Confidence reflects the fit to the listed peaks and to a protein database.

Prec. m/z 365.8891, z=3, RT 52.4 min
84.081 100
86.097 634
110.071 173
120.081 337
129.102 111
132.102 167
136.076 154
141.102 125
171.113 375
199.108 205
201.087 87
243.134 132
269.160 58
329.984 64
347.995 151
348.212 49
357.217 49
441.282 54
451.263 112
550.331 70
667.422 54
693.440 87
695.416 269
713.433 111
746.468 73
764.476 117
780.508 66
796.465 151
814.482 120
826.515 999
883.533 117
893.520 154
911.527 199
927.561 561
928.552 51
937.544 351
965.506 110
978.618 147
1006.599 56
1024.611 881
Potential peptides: {"APTPRIKAEL": "99%"}
Modified residues: none | Error: +0.6 ppm | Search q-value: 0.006
Matched peaks:
ion	m/z
y1	132.102
y7	826.515
y8	927.561
y9	1024.611
b7	764.476
y2-H2O	243.134
y9-H2O	1006.599
b7-H2O	746.468
a2	141.102
int PT-CO	171.113
int PT	199.108
int AE	201.087
int PTPRIK	693.440
int PRIKAE	695.416
immonium K-NH3	84.081
immonium L/I	86.097

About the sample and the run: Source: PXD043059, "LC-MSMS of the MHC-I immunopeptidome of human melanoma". organism=Homo sapiens. Experimental condition: extract: MHC class I immunoprecipitated peptides. These are peptides measured without any protease digest. The peptides were measured on orbitrap.